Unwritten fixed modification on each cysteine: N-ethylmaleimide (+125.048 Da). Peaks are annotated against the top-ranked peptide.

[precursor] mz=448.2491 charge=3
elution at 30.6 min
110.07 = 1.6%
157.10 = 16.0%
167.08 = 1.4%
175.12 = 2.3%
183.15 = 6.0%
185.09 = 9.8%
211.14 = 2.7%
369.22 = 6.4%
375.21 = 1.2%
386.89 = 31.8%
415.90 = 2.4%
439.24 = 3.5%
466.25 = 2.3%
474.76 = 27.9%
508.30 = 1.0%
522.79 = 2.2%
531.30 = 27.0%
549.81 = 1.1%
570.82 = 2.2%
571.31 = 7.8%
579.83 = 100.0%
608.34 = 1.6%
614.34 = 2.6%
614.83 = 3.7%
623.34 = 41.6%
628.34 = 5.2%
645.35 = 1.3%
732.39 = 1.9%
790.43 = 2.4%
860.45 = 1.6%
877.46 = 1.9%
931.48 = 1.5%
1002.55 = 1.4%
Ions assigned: y1 +R at 175.12 | y3 +PP at 369.22 | y6²⁺ +SHR at 375.21 | y7²⁺ +Q at 439.24 | y8²⁺ +A at 474.76 | y9²⁺ +L at 531.30 | y10²⁺ +P at 579.83 | y10³⁺ at 386.89 | y11²⁺ +S at 623.34 | y11³⁺ at 415.90 | b2 +PS at 185.09 | y4-NH3 at 508.30 | y5-NH3 at 645.35 | y6-NH3 at 732.39 | y7-NH3 at 860.45 | y8-NH3 at 931.48 | y8-NH3²⁺ at 466.25 | y9-NH3²⁺ at 522.79 | y10-H2O²⁺ at 570.82 | y10-NH3²⁺ at 571.31 | y11-H2O²⁺ at 614.34 | y11-NH3²⁺ at 614.83 | b2-H2O at 167.08 | a2 at 157.10 | PL-CO internal at 183.15 | PL internal at 211.14 | immonium H at 110.07
Proposed peptide: PSPLAQSHRPPR - 99%
Chemical formula: C58H95N21O16 | Calculated mass: 1341.7266 Da | Bonds covered: 8 of 11 | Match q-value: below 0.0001 | Cleavage: one end was not made by the enzyme | Residues the ladder does not order: S7-R9

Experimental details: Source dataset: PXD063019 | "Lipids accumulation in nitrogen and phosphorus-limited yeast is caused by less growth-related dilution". Organisms in this study: Yarrowia lipolytica and Rhodotorula toruloides. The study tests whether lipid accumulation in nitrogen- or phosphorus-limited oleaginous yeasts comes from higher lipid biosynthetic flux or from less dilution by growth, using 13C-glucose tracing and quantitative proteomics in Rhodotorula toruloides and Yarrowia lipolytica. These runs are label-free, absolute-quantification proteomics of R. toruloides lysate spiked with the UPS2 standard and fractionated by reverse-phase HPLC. Conditions of this sample: strain: IFO0880; material: cells; method: label-free data-dependent acquisition, Orbitrap Fusion Lumos. Proteins were subjected to digestion with trypsin. The experiment used HCD for fragmentation.